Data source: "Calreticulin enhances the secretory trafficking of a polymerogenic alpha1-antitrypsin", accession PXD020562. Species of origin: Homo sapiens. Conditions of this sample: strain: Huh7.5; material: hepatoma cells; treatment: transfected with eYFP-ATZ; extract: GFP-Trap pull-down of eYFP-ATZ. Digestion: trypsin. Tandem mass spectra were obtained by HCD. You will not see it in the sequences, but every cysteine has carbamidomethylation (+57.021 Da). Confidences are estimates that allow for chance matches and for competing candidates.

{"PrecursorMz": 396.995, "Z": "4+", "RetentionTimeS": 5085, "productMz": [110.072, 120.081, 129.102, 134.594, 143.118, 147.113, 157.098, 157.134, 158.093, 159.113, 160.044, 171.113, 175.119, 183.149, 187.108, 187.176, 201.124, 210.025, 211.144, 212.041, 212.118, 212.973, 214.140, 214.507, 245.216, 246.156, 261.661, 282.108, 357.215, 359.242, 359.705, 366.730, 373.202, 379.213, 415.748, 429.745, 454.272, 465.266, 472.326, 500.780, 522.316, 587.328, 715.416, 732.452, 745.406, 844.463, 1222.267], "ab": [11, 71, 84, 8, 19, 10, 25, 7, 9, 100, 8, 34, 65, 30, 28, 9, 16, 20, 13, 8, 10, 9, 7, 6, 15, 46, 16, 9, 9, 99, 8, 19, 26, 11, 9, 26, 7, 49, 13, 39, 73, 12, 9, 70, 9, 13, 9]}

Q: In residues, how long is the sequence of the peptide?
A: 15 residues long.

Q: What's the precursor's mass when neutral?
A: 1583.951 Da, i.e. (m/z − 1.00728) × 4.

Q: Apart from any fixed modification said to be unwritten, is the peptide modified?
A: No, none.

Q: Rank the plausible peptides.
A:
#1 GVEKPPHLAALILAR [99%]

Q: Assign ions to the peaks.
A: y1 = 175.119, y2 = 246.156, y3 = 359.242, y4 = 472.326, b2 = 157.098, b7 = 745.406, b7^2 = 373.202, b8^2 = 429.745, b9^2 = 465.266, b10^2 = 500.780, y1-NH3 = 158.093, a2 = 129.102, int VEK = 357.215, int PPHLAA = 587.328, imm. H = 110.072

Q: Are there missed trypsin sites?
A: Count: 0.

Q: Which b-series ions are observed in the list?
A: b2, b7, b8, b9 and b10.

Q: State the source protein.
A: N-acylneuraminate cytidylyltransferase (CMAS, Q8NFW8), residues 38 to 52.